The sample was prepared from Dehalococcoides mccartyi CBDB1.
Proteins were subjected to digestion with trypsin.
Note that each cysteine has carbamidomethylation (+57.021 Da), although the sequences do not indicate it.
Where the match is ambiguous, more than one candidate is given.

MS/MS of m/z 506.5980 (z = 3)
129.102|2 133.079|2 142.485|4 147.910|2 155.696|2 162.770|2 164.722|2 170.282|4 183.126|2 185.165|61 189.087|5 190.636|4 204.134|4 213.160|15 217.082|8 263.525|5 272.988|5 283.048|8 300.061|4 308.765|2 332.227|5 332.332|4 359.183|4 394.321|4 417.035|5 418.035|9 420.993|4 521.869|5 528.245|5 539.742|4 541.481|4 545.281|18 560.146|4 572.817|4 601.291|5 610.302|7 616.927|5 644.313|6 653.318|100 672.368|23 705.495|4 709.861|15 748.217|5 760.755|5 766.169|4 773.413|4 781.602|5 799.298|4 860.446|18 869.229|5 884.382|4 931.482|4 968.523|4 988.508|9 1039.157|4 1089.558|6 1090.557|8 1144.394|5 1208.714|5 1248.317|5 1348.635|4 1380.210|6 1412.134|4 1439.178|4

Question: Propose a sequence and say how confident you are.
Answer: VISETGASTPQDKGK [0.99]

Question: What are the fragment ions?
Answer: y2 204.134, y3 332.227, y6 672.368, y7 773.413, y8 860.446, y9 931.482, y10 988.508, y11 1089.558, y11^2+ 545.281, y13^2+ 653.318, y14^2+ 709.861, b2 213.160, y1-H2O 129.102, y12-NH3^2+ 601.291, y13-H2O^2+ 644.313, a2 185.165, internal-ST 189.087, internal-SE 217.082, y11 13C 1090.557

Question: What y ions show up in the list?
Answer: y2, y3, y6, y7, y8, y9, y10, y11, y13 and y14.

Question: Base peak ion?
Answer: mz=653.318; ion=y13^2+; description=the last 13 residues (SETGASTPQDKGK), charge 2+